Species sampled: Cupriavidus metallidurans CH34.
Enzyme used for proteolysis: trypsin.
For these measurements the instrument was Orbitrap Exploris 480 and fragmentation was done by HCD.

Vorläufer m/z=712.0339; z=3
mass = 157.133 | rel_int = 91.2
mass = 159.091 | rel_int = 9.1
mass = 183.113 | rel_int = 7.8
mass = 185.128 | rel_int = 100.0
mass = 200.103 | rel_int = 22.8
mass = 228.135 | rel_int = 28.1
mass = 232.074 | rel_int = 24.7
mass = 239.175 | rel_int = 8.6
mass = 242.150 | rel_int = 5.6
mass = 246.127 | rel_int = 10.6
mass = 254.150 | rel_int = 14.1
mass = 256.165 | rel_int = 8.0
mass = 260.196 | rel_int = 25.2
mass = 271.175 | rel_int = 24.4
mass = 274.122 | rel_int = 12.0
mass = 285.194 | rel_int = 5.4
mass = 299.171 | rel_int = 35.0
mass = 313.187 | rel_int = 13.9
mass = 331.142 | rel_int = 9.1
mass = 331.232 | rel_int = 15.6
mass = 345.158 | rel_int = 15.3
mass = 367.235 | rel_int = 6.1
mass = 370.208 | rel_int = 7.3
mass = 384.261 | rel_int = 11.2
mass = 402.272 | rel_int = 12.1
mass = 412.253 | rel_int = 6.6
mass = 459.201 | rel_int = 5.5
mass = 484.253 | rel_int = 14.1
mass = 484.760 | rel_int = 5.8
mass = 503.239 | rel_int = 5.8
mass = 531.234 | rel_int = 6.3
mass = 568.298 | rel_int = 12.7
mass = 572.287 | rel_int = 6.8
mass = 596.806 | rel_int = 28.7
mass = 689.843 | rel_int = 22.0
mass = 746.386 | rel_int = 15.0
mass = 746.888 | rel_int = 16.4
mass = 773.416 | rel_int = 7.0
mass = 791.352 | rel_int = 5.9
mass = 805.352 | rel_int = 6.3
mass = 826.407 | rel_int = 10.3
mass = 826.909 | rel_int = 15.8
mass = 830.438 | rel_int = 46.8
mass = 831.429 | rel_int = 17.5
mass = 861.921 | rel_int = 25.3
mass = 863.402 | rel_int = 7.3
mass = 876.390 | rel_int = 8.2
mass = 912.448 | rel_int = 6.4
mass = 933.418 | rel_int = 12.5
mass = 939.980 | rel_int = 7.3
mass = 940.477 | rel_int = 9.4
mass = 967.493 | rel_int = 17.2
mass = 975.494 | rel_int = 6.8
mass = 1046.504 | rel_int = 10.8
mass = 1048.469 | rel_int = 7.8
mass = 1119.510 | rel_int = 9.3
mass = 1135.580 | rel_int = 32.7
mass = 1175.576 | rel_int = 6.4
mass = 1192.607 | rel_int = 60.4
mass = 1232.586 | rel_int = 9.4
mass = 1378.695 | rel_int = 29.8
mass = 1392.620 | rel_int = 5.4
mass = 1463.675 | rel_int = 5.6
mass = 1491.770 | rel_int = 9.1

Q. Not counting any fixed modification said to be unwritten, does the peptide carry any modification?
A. Yes. Mods: carbamidomethylation on C7.

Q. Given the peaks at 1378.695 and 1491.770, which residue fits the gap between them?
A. Between the peaks lies a gap of 113.075, matching leucine or isoleucine (L/I), for which the residue mass is 113.084.

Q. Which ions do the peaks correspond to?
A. 260.196 y2 +LK, 331.232 y3 +A, 402.272 y4 +A, 773.416 y8, 830.438 y9 +G, 967.493 y10 +H, 484.253 y10^2, 1135.580 y12 +PA, 568.298 y12^2, 1192.607 y13 +G, 596.806 y13^2, 1378.695 y14 +W, 689.843 y14^2, 1491.770 y15 +L, 746.386 y15^2, 826.407 y16^2 +C(+57.02), 861.921 y17^2 +A, 939.980 y19^2 +GV, 975.494 y20^2 +A, 185.128 b2 +IA, 256.165 b3 +A, 313.187 b4 +G, 412.253 b5 +V, 384.261 y4-H2O, 1175.576 y13-NH3, 157.133 a2, 285.194 a4, 200.103 AAG internal, 228.135 AGV internal, 232.074 AC(+57.02) internal, 246.127 C(+57.02)L-CO internal, 274.122 C(+57.02)L internal, 299.171 AAGV internal, 331.142 VAC(+57.02) internal, 345.158 AC(+57.02)L internal, 159.091 W immonium, 746.888 y15^2+i, 826.909 y16^2+i, 940.477 y19^2+i

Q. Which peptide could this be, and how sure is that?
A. IAAGVAC(+57.02)LWGPAHGGANEAALK
ID confidence: firm, 99%

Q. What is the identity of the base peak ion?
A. The annotation at m/z 185.128 is b2, which stands for the first 2 residues (IA), charge 1+.

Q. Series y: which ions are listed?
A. y2, y3, y4, y8, y9, y10, y12, y13, y14, y15, y16, y17, y19 and y20.

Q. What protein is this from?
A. Citrate synthase (gltA, Q1LKG8), residues 257 to 278.

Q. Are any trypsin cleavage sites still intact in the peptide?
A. None were missed.